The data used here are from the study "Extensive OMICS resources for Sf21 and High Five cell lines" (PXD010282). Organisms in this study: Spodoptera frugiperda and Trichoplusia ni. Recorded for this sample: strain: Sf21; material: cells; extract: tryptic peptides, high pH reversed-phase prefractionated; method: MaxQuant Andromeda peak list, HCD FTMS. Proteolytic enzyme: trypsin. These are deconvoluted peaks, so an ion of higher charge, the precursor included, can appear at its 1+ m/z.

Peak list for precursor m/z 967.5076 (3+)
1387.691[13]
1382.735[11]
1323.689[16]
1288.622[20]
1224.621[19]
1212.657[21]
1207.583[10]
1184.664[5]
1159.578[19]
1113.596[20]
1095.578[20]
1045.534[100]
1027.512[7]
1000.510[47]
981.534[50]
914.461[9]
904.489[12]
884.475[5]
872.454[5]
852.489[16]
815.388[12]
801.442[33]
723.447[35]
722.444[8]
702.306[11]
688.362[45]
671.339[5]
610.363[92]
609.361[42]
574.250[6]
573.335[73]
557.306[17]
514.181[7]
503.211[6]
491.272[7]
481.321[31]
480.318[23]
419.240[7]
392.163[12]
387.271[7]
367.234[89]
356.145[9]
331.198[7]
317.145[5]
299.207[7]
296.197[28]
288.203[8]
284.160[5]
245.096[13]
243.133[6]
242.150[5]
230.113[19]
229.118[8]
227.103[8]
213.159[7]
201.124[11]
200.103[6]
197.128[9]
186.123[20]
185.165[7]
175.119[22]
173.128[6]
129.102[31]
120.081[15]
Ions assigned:
175.12: y1 +R
288.20: y2 +I
387.27: y3 +V
573.34: y5 +GE
688.36: y6 +N[+0.9840]
801.44: y7 +L
1045.53: y9 +PM[+15.9949]
1159.58: y10 +N
1288.62: y11 +E
1387.69: y12 +V
299.21: b3 +LGK
872.45: b8
1000.51: b9 +Q
1113.60: b10 +L
557.31: b10²⁺
1212.66: b11 +V
671.34: y6-NH3
981.53: y9-CH4SO
1224.62: y11-CH4SO
1323.69: y12-CH4SO
1095.58: b10-H2O
1382.74: b13-H2O
1184.66: a11
173.13: VT-CO internal
185.17: LV-CO internal
186.12: GK internal
200.10: AQ internal
201.12: VT internal
213.16: LV internal
227.10: PE internal
229.12: VE internal
242.15: QL internal
245.10: PM[+15.9949] internal
356.15: PEE internal
503.21: PEEF internal
574.25: PEEFA internal
702.31: PEEFAQ internal
120.08: imm(F)
Peptide: LGKPEEFAQLVTSIVENPM[+15.9949]LN[+0.9840]GEVIR
Conf.: 0.98
Chemical formula: C128H210N32O42S | Calculated monoisotopic mass: 2899.5001 Da | Bonds covered: 15 of 25 | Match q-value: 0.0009 | Precursor neutral mass: 2899.501 Da | Residues the ladder does not order: L1-K3, P4-A8, T12-I14, P18-M19, G22-E23